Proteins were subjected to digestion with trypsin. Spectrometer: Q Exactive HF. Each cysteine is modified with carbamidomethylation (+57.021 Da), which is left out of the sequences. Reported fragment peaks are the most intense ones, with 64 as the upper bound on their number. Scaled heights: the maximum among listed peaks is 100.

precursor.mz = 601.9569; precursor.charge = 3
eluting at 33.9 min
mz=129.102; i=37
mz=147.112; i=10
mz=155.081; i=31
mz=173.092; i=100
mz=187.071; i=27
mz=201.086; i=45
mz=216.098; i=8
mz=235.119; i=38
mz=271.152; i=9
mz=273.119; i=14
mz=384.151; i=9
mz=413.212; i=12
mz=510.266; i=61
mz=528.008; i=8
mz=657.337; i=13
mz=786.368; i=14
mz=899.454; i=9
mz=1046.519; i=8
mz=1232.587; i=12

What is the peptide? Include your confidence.
AEGSQVGEFLEFPHEK
Probability: 0.99

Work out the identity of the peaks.
y1-H2O 129.102, y1 147.112, a2 173.092, internal-EG 187.071, b2 201.086, internal-SQ 216.098, internal-PH 235.119, internal-GSQ 273.119, y3 413.212, y4 510.266, y5 657.337, y6 786.368, y7 899.454, y8 1046.519, y10 1232.587